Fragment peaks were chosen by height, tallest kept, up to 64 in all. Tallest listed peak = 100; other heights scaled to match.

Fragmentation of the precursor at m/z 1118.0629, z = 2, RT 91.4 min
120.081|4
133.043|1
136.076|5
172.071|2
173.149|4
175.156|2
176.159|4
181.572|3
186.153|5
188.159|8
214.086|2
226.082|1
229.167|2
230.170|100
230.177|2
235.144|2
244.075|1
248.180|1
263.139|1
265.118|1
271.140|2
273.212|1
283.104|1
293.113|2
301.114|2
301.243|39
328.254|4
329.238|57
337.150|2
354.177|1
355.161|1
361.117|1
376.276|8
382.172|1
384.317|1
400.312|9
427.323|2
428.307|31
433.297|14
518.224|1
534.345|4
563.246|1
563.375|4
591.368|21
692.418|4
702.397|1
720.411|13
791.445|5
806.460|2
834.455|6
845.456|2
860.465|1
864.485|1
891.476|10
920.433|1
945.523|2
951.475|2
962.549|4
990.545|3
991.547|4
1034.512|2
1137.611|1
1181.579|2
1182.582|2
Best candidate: [TMT6plex]-VVYENGVFM[Oxidation]C[Carbamidomethyl]AEGTGK[TMT6plex] - 99%
Molecular formula: C92[13C]8H157N21[15N]2O30S2; Precursor error: -0.2 ppm; Bond coverage: 13 of 15; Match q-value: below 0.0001; From protein: Dihydropyrimidinase-related protein 5 (Dpysl5, Q9EQF6); Protein positions: 445-460; Measured neutral mass: 2234.111 Da
Labelled peaks: 120.08 = F immonium; 133.04 = C(cam) immonium; 136.08 = Y immonium; 172.07 = int(NG); 230.17 = tag ion; 235.14 = int(VY-CO); 263.14 = int(VY); 265.12 = int(YE-CO); 271.14 = int(NGV); 283.10 = int(ENG-H2O); 293.11 = int(YE); 301.11 = int(ENG); 301.24 = a1; 329.24 = b1; 361.12 = int(C[Carbamidomethyl]AE); 376.28 = y1; 400.31 = a2; 428.31 = b2; 433.30 = y2; 534.35 = y3; 563.38 = a3; 591.37 = b3; 692.42 = a4; 702.40 = b4-H2O; 720.41 = b4; 791.45 = y6; 806.46 = a5; 834.46 = b5; 891.48 = b6; 951.48 = y7; 962.55 = a7; 990.55 = b7; 991.55 = b7 iso1; 1034.51 = y8-CH4SO; 1137.61 = b8; 1181.58 = y9-CH4SO; 1182.58 = y9-CH4SO iso1

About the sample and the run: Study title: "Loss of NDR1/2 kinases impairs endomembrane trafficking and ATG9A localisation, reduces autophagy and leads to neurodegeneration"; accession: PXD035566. Taxon: Mus musculus. The study asks how loss of the kinases NDR1 and NDR2 in neurons affects brain proteostasis, endocytosis and autophagy. Hippocampi from five neuron-specific Ndr1/2 double knockout mice and five control littermates at postnatal day 20 were TMT 10-plex labelled and analysed for total proteome and phosphoproteome. Only two runs are deposited: one high-pH fraction of the total proteome acquired with two fragmentation methods. The sample: strain: C57BL/6J background; material: hippocampus; time: postnatal day 20; extract: total proteome (phospho-enrichment flow-through), high-pH reversed-phase fraction; tmt mix: 5 control and 5 Ndr1/2 double knockout hippocampi; fraction: high-pH fraction 4. Protease: trypsin. Spectra were recorded on Orbitrap Eclipse using HCD fragmentation.